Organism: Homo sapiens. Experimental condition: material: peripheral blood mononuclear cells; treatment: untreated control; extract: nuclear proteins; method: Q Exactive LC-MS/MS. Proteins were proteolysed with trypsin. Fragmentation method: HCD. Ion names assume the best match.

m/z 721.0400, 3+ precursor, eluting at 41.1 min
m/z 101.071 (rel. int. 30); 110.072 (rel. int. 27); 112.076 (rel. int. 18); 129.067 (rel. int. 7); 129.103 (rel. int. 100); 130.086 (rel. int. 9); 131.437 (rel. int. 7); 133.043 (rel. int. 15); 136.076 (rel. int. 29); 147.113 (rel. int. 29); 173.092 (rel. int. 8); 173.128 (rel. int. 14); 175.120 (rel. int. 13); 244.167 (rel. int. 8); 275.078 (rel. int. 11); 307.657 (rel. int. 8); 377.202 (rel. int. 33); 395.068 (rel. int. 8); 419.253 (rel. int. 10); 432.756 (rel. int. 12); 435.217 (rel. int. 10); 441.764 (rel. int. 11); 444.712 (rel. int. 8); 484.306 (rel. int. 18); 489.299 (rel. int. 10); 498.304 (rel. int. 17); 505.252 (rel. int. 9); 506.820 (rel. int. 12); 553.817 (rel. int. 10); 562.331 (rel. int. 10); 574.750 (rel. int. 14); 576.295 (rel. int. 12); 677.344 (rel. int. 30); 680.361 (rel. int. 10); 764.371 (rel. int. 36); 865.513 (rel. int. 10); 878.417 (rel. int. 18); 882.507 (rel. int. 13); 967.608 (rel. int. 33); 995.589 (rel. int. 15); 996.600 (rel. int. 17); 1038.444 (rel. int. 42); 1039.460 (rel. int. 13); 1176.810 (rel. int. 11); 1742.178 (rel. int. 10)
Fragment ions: 101.071 imm. Q, 129.103 y1-18, 130.086 y1-17, 133.043 imm. C(cam), 147.113 y1, 173.092 int TA, 275.078 int C(+57.02)N, 377.202 y3, 432.756 b8-18(2+), 441.764 b8(2+), 489.299 b9-18(2+), 498.304 b9(2+), 505.252 y4, 553.817 b10-17(2+), 562.331 b10(2+), 574.750 y10-18(2+), 576.295 y5, 677.344 y6, 764.371 y7, 878.417 y8, 882.507 b8, 995.589 b9, 996.600 b9 iso1, 1038.444 y9
Possible identities:
1. KQRPLTASLQC(+57.02)NSTAQTEK [99%]
Modified residues: carbamidomethylation on C11
Formula: C88H153N29O32S
Calculated mass: 2160.0957 Da
Precursor neutral mass: 2160.098 Da